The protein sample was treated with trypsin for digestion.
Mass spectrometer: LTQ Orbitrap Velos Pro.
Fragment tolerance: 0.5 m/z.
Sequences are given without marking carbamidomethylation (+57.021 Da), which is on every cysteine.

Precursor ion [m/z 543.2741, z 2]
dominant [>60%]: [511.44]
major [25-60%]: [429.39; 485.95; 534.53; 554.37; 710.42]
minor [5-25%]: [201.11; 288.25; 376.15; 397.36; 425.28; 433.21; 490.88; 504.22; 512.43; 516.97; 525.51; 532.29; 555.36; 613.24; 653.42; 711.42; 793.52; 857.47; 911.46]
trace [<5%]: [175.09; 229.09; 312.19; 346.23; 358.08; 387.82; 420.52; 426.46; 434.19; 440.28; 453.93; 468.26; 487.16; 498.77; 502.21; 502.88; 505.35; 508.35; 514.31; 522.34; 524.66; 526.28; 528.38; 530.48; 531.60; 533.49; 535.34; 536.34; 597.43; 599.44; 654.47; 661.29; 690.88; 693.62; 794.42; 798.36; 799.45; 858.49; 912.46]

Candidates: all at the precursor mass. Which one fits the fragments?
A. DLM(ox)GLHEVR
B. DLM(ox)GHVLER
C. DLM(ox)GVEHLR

C - DLM(ox)GVEHLR. The counts of b and y ions that match are 10 for A, 10 for B and 16 for C.

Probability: 0.99
Fragment annotation:
175.09	y1
201.11	a2
229.09	b2
288.25	y2
376.15	b3
425.28	y3
426.46	y3 iso1
429.39	y7(2+)
433.21	b4
434.19	b4 iso1
485.95	y8(2+)
504.22	a5
514.31	b5-H2O
532.29	b5
533.49	b5 iso1
534.53	p-H2O(2+)
554.37	y4
555.36	y4 iso1
653.42	y5
654.47	y5 iso1
661.29	b6
710.42	y6
711.42	y6 iso1
798.36	b7
799.45	b7 iso1
857.47	y7
858.49	y7 iso1
911.46	b8
912.46	b8 iso1